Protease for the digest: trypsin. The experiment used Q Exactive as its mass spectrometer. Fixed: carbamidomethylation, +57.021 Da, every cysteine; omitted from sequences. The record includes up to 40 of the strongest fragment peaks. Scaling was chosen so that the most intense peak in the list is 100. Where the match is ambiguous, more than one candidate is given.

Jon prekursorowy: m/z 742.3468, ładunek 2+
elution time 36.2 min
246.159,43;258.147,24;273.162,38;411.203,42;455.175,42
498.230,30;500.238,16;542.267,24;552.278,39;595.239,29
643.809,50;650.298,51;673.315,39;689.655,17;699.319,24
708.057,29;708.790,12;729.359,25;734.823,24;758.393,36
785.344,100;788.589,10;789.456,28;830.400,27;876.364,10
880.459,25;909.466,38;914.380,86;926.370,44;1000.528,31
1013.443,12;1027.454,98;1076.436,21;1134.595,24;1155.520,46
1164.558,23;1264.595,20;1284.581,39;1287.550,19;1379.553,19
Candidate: AQEQLENMMYAR (probable)
Modifications: none
Formula: C61H98N18O21S2
Theoretical neutral mass: 1482.6595 Da
Matched intensity: 35%
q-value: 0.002
Peak identities: 246.159: y2, 552.278: b5-H2O, 699.319: b6, 785.344: y6, 914.380: y7, 1027.454: y8, 1155.520: y9, 1284.581: y10